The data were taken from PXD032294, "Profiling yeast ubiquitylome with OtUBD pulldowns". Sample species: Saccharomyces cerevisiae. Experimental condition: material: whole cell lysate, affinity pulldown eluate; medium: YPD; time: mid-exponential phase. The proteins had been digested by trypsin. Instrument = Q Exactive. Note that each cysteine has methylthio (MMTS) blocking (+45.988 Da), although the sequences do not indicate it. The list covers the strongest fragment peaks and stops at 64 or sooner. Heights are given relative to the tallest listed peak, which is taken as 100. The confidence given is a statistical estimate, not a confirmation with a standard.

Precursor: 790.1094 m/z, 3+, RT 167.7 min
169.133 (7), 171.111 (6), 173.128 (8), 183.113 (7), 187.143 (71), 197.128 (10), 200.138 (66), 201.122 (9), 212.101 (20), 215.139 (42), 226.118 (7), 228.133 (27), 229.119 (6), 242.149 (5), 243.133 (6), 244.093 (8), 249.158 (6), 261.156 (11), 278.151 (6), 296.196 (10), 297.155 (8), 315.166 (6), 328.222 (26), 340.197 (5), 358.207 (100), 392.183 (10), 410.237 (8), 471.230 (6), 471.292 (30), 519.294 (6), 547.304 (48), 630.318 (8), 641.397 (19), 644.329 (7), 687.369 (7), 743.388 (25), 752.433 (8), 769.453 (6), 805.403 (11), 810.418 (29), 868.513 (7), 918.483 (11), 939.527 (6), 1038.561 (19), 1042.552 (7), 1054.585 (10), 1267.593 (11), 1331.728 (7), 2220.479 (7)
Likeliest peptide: NISLTDVPVVYLDAVQGLLPNK (99%)
PTMs: none | Molecular formula: C108H178N26O33 | Monoisotopic mass: 2367.3050 Da | Mass error: +0.6 ppm | Intensity explained: 70% | Backbone bonds with an ion: 11 of 21 | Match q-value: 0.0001 | Protein: SVF1-like protein YDR222W (YDR222W, Q04925) | Residues: 252-273 | Protein's organism: Saccharomyces cerevisiae | Measured neutral mass: 2367.306 Da
Fragment ions: y2 +NK 261.156 | y3 +P 358.207 | y4 +L 471.292 | y6 +GL 641.397 | y7 +Q 769.453 | y8 +V 868.513 | y10 +DA 1054.585 | b2 +NI 228.133 | b3 +S 315.166 | b6 +LTD 644.329 | b7 +V 743.388 | y3-H2O 340.197 | y7-NH3 752.433 | b3-H2O 297.155 | b4-H2O 410.237 | a2 200.138 | int(VP-CO) 169.133 | int(AV) 171.111 | int(IS-CO) 173.128 | int(IS-H2O) 183.113 | int(LT-CO) 187.143 | int(VP) 197.128 | int(IS) 201.122 | int(PN) 212.101 | int(LT) 215.139 | int(LD) 229.119 | int(VPV) 296.196 | int(YLD) 392.183 | int(PVVYLD) 687.369